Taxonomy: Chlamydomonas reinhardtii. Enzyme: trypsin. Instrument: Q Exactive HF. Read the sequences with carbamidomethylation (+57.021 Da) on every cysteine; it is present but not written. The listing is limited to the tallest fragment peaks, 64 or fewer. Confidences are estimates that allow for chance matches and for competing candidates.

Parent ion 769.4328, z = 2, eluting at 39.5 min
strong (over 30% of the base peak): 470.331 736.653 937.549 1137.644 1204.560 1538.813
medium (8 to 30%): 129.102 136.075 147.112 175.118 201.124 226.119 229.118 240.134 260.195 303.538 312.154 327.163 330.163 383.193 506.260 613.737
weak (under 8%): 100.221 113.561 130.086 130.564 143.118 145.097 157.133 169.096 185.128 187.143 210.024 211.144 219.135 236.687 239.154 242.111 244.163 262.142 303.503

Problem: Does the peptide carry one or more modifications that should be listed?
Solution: No modification to report.

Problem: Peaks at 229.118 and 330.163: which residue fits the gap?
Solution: The peaks are 101.045 apart, matching threonine (T) with residue mass 101.048.

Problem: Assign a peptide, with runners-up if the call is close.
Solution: DLTASIAGTHTPILK
Certainty: 0.99
Lower-ranked matches: none close

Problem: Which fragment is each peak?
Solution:
mz,ion
129.10,y1-H2O
130.09,y1-NH3
147.11,y1
157.13,internal-IA-CO
185.13,internal-IA
201.12,a2
211.14,internal-PI
229.12,b2
260.20,y2
312.15,b3-H2O
330.16,b3
383.19,b4-H2O
470.33,y4
937.55,y9
1137.64,y11